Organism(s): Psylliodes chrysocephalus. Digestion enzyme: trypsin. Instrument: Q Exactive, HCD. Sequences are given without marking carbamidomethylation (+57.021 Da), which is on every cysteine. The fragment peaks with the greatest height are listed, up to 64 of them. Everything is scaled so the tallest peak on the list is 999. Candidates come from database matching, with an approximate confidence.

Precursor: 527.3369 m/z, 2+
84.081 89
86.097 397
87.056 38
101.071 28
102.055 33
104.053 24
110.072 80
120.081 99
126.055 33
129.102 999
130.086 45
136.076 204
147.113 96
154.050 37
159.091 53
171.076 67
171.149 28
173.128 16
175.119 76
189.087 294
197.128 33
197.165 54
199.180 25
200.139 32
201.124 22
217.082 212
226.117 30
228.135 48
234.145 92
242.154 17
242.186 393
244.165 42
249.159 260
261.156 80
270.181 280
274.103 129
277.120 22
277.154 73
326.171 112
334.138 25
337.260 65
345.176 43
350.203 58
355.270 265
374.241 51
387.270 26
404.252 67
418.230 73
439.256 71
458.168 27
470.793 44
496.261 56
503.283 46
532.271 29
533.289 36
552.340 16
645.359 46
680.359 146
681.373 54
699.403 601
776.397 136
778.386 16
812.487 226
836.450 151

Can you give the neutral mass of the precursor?
In daltons, 1052.659, from (m/z − 1.00728) × 2.

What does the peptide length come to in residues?
Residue count: 9.

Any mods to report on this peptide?
No, none to report.

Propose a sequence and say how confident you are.
IKIPVEINK - 0.99

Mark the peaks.
mz,ion
84.081,immonium K-NH3
86.097,immonium L/I
87.056,immonium N
102.055,immonium E
129.102,y1-H2O
130.086,y1-NH3
147.113,y1
242.186,b2
261.156,y2
326.171,internal PVE
337.260,b3-H2O
350.203,y6 2+
355.270,b3
374.241,y3
439.256,internal IPVE
470.793,y8 2+
503.283,y4
699.403,y6
812.487,y7

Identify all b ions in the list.
b2 and b3.

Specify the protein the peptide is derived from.
Chaperonin (PSYICH_LOCUS12621, A0A9P0D070), residues 136 to 144.

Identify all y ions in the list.
y1, y2, y3, y4, y6, y7 and y8.